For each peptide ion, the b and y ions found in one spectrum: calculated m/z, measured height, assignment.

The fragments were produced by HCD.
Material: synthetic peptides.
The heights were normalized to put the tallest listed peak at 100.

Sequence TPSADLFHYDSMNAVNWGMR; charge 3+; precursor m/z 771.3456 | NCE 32
175.119 26 y1
199.108 43 b2
286.140 8 b3
363.181 26 y3
435.211 8 b8²⁺
472.204 6 b5
549.260 34 y4
574.256 13 b10²⁺
585.288 7 b6
617.772 18 b11²⁺
663.303 100 y5
683.293 4 b12²⁺
740.314 10 b13²⁺
762.372 66 y6
775.833 8 b14²⁺
790.840 42 y13²⁺
833.409 50 y7
864.375 8 y14²⁺
869.415 8 b8
920.917 13 y15²⁺
947.452 67 y8
978.430 13 y16²⁺
1013.949 19 y17²⁺
1032.479 8 b9
1057.465 56 y18²⁺
1078.492 20 y9
1105.991 9 y19²⁺
1147.505 7 b10
1165.524 48 y10
1234.537 7 b11
1280.551 59 y11
1443.614 55 y12
1580.673 22 y13

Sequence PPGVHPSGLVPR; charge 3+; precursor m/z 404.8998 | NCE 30
175.119 15 y1
244.634 5 b5²⁺
271.176 6 y5²⁺
272.172 14 y2
351.203 12 b4
363.219 69 y7²⁺
371.240 9 y3
431.748 23 y8²⁺
484.324 4 y4
488.262 35 b5
509.793 12 y10²⁺
541.346 35 y5
558.320 91 y11²⁺
628.378 57 y6
725.430 100 y7
862.489 7 y8

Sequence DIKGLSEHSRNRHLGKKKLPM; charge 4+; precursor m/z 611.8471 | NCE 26
150.058 5 y1
229.118 12 b2
247.111 47 y2
360.195 4 y3
526.326 3 y9²⁺
567.636 4 b15³⁺
567.998 16 y14³⁺
640.023 10 y16³⁺
677.718 15 y17³⁺
695.731 15 b18³⁺
696.725 100 y18³⁺
733.426 59 b19³⁺
739.423 78 y19³⁺